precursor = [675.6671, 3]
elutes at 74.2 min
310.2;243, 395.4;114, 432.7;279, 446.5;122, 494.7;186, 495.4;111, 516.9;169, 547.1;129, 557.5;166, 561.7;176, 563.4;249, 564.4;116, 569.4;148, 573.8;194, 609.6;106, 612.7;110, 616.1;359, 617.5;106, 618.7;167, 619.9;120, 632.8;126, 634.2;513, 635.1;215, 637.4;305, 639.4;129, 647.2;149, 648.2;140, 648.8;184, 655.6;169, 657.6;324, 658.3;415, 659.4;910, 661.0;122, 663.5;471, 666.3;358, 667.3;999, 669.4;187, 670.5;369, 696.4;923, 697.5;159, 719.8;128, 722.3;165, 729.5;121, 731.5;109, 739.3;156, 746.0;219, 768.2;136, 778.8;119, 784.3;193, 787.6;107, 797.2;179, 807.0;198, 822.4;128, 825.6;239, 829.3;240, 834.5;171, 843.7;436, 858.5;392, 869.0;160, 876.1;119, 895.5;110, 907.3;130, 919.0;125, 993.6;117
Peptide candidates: {"EYELVPGMIVSDEPGVYK": "probable"}
PTMs: none
Cleavages seen: 7 of 17
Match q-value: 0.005
Protein match: Xaa-Pro aminopeptidase (SAMN02745229_03737, A0A1M6EIM7)
Taxon: Butyrivibrio fibrisolvens
Observed mass: 2023.979 Da
Matched peaks:
310.2: y2
563.4: y5
993.6: y9
696.4: y13^2
746.0: y14^2
634.2: b5
731.5: b6
516.9: b9^2
667.3: b12^2
858.5: b16^2
658.3: b12-18^2
564.4: y5 iso1
635.1: b5 iso1

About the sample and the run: Sample conditions: medium: YCFA medium. For digestion, trypsin was used. Fragmentation mode: CID. Expect fragment mass errors of up to 0.5 m/z.